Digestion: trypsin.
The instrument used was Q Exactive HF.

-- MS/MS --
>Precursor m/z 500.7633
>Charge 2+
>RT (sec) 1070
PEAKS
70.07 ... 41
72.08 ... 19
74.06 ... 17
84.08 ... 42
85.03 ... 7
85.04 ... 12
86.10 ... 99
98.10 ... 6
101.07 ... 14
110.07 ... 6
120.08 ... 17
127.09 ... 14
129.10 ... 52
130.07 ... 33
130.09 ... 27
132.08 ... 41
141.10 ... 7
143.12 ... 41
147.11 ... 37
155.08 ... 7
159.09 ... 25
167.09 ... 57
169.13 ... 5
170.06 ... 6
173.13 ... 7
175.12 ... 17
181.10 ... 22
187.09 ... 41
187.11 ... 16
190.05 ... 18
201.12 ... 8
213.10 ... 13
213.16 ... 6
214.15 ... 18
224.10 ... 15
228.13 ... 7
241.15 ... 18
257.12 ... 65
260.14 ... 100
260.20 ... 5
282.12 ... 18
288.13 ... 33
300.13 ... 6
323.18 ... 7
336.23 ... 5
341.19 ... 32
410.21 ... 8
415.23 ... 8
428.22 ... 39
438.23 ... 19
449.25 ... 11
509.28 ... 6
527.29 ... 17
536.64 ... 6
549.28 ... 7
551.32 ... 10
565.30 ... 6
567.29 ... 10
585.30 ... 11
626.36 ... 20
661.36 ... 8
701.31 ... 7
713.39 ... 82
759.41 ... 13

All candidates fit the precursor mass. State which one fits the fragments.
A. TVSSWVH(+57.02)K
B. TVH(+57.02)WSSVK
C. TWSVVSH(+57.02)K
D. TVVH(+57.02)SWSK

C, that is, TWSVVSH(+57.02)K. Matching the b and y ions to the spectrum gives 3 for A, 2 for B, 7 for C and 2 for D.

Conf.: fairly confident
Fragment assignments:
y1 147.11
y2 341.19
y3 428.22
y4 527.29
y5 626.36
y6 713.39
b2 288.13
y1-H2O 129.10
y1-NH3 130.09
y2-H2O 323.18
y3-H2O 410.21
y4-H2O 509.28
a1 74.06
a2 260.14
imm V 72.08
imm K-NH3 84.08
imm H 110.07
imm W 159.09